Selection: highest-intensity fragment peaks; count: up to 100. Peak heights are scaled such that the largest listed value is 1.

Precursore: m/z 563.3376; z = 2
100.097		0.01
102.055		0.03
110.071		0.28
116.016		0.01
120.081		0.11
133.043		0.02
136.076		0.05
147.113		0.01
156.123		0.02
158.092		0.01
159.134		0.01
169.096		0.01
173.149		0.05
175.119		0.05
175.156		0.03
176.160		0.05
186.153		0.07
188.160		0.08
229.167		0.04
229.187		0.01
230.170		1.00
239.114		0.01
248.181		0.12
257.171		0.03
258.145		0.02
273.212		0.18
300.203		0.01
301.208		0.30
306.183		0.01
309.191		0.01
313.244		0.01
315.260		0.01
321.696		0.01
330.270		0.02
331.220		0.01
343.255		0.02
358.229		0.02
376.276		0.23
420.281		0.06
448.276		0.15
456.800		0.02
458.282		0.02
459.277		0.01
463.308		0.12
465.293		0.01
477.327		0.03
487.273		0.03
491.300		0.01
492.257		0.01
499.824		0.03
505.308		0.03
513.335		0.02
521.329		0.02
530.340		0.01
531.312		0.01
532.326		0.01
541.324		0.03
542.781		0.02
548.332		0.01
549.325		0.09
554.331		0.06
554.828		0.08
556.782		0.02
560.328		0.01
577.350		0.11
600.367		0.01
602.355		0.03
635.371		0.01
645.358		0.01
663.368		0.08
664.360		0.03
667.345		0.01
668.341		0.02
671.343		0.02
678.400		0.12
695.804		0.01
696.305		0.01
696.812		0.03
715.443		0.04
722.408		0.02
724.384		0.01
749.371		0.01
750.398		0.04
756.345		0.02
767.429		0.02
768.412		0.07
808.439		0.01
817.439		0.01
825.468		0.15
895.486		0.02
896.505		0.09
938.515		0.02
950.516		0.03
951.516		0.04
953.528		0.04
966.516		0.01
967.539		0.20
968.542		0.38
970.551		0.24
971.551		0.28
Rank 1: [TMT6plex]-AFASGSK[TMT6plex]
Chance of being right: 65%
Ion assignments:
| m/z | ion |
|---|---|
| 230.170 | whole tag |
| 301.208 | b_1 |
| 376.276 | y_1 |
| 273.212 | a_1 |
| 448.276 | b_2 |
| 825.468 | y_6 |
| 463.308 | y_2 |
| 678.400 | y_5 |
| 120.081 | imm. F |
| 554.828 | p-NH3++ |
| 663.368 | b_5 |
| 420.281 | a_2 |
| 554.331 | p-H2O++ |
| 750.398 | b_6 |
| 722.408 | a_6 |
| 635.371 | a_5 |
| 808.439 | y_6-NH3 |
| 645.358 | b_5-H2O |

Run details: Taxon: Bos taurus. Recorded for this sample: material: serum; time: 12-24 h after calving; mixed groups: retained placenta and physiologic puerperium samples plus pooled internal standard. Proteins were cut into peptides with trypsin. Spectrometer: Q Exactive.